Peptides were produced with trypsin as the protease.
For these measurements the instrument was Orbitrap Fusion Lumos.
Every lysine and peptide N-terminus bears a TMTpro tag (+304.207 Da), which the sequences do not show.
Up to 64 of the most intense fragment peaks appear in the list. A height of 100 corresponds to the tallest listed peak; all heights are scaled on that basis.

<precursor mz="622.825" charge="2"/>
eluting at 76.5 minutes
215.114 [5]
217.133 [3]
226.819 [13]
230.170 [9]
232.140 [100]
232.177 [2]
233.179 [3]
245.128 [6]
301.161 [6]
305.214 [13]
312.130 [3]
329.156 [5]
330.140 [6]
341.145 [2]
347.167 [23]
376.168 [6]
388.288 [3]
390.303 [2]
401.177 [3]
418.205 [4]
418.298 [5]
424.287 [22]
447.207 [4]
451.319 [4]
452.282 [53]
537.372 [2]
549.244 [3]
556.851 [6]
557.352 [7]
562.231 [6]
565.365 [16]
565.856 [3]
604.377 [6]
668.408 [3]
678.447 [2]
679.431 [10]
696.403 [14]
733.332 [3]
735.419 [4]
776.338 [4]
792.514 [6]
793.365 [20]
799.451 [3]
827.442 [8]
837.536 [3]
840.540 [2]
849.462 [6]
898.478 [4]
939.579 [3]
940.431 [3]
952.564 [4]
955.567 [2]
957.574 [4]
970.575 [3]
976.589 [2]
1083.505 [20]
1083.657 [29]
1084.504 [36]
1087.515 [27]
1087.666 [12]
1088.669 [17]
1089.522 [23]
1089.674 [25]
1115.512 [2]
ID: FPFMAN(+0.98)GR
Confidence in the match: 99%
Close rivals: n/a
Mods: deamidation on N6 | Chemical formula: C51[13C]7H86N12[15N]2O14S | Calculated monoisotopic mass: 1243.6344 Da | Explained intensity: 48% | Organism: Bdellovibrio bacteriovorus | Measured neutral mass: 1243.635 Da
Fragment annotation: 215.11 = y2-NH3, 217.13 = internal PF-CO, 232.14 = y2, 245.13 = internal PF, 305.21 = intact tag, 329.16 = y3-H2O, 330.14 = y3-NH3, 347.17 = y3, 376.17 = internal PFM, 401.18 = y4-NH3, 418.21 = y4, 424.29 = a1, 447.21 = internal PFMA, 452.28 = b1, 549.24 = y5, 562.23 = internal PFMAN(+0.98), 668.41 = a3, 696.40 = b3, 776.34 = y7-NH3, 793.37 = y7, 799.45 = a4, 827.44 = b4, 898.48 = b5